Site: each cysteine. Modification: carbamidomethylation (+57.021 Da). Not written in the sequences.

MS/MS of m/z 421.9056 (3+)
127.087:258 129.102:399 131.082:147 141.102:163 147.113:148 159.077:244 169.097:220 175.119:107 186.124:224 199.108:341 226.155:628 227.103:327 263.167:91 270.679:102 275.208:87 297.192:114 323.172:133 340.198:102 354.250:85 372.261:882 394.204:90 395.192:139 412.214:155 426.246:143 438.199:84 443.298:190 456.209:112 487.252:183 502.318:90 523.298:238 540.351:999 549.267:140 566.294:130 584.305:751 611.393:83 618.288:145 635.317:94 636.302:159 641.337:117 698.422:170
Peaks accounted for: 147.113 [y1]; 275.208 [y2]; 372.261 [y3]; 443.298 [y4]; 540.351 [y5]; 270.679 [y5(2+)]; 611.393 [y6]; 698.422 [y7]; 438.199 [b4]; 566.294 [b5]; 129.102 [y1-H2O]; 354.250 [y3-H2O]; 549.267 [b5-NH3]; 635.317 [b6-H2O]; 636.302 [b6-NH3]; 297.192 [int PAK]
Putative IDs:
1. [Carbamyl]-PEPAKSAPAPKK, 0.99
Modifications: carbamylation on the N-terminus
Measured neutral mass: 1262.695 Da
Order not shown by the fragments: P1-A4

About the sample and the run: Material from Homo sapiens was analysed. Enzymatic digestion was performed using trypsin. MS/MS fragmentation: HCD.